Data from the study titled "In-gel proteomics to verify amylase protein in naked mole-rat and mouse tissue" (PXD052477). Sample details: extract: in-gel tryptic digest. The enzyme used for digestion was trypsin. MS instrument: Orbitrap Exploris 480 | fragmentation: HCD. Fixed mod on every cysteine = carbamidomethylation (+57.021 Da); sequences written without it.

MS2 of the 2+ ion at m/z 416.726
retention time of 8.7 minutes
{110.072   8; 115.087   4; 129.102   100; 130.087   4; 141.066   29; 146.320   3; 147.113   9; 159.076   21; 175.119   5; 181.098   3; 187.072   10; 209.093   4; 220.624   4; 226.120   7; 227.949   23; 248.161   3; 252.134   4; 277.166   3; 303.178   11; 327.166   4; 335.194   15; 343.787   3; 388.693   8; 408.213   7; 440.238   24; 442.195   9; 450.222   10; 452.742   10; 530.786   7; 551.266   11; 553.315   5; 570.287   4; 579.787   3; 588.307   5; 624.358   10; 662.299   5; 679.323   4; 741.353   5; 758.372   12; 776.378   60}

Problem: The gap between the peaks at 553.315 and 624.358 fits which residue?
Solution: gap=71.043; residue=alanine (A); residue mass=71.037

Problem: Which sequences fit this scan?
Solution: {"[Gln->pyro-Glu]-QPALHQR": "confident"}

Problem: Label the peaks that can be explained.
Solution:
ion	m/z
imm(H)	110.072
y1	175.119
a2	181.098
b2	209.093
a3	252.134
y4 2+	277.166
y2	303.178
p-NH3 2+	408.213
y3	440.238
y4	553.315
y5	624.358

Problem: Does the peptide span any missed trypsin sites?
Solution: The peptide contains none.

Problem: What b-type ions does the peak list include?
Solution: b2.